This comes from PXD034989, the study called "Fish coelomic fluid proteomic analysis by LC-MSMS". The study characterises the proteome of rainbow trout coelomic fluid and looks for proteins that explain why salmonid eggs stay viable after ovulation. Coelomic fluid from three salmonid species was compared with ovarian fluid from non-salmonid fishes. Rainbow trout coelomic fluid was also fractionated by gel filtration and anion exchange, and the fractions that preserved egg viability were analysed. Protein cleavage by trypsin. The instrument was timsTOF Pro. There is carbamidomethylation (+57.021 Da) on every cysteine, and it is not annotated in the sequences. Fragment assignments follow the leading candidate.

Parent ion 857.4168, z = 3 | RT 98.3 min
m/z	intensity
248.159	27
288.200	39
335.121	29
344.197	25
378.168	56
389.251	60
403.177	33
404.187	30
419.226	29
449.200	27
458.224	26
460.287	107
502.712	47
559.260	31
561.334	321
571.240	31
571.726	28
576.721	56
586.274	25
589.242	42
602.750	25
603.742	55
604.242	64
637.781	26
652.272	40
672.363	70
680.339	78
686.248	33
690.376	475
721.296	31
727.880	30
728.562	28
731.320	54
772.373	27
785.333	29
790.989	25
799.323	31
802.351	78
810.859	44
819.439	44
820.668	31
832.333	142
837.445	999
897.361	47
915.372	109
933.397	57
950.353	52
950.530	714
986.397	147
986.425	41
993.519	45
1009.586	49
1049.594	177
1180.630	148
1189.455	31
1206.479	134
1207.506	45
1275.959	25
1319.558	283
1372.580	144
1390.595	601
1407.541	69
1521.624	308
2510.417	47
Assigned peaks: {"y2": 288.200, "y3": 389.251, "y4": 460.287, "y5": 561.334, "y6": 690.376, "y7": 837.445, "y7²⁺": 419.226, "y8": 950.530, "y9": 1049.594, "y10": 1180.630, "y15²⁺": 819.439, "b4": 403.177, "b6": 589.242, "b8": 832.333, "b9": 933.397, "b12": 1206.479, "b13": 1319.558, "b14": 1390.595, "b15": 1521.624, "y6-H2O": 672.363, "b6-H2O": 571.240, "b9-H2O": 915.372, "b10-H2O": 986.397, "b12-NH3": 1189.455, "b14-H2O": 1372.580, "int. MVL": 344.197, "int. FET": 378.168, "int. FETA": 449.200}
Top candidate: VSTDGEDQTASDLAMVLFETATLR (high, 99%)
PTMs: none; Precursor error: +2.6 ppm; Explained intensity: 79%; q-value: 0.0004; Neutral mass: 2569.229 Da